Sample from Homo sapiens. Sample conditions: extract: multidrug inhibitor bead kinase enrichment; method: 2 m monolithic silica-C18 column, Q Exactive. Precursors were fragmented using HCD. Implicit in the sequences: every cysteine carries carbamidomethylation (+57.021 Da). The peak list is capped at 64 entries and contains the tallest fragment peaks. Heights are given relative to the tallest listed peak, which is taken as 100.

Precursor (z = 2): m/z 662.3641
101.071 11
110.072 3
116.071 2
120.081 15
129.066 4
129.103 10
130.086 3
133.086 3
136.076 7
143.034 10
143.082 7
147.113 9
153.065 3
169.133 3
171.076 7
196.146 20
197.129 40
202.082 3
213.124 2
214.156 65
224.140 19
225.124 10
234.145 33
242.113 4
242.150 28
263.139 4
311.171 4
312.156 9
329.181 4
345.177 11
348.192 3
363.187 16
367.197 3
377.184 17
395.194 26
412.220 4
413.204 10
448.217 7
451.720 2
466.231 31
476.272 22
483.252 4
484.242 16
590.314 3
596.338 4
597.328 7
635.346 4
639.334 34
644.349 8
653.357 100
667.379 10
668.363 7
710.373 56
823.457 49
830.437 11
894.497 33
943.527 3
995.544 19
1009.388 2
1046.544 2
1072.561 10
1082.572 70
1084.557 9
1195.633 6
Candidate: QLSTALAYLESK (99%)
Monoisotopic mass: 1322.7082 Da | Mass error: +4.1 ppm | Source protein: Focal adhesion kinase 1 (PTK2, Q05397) | Protein positions: 529-540 | Taxon: Homo sapiens | Precursor neutral mass: 1322.714 Da
Fragment assignments:
147.113: y1
234.145: y2
363.187: y3
476.272: y4
639.334: y5
710.373: y6
823.457: y7
894.497: y8
995.544: y9
1082.572: y10
242.150: b2
329.181: b3
129.103: y1-H2O
130.086: y1-NH3
345.177: y3-H2O
224.140: b2-H2O
225.124: b2-NH3
311.171: b3-H2O
312.156: b3-NH3
412.220: b4-H2O
413.204: b4-NH3
483.252: b5-H2O
484.242: b5-NH3
596.338: b6-H2O
597.328: b6-NH3
667.379: b7-H2O
668.363: b7-NH3
830.437: b8-H2O
943.527: b9-H2O
1072.561: b10-H2O
101.071: a1
214.156: a2
653.357: parent-H2O^2+
348.192: LAY internal
136.076: Imm-Y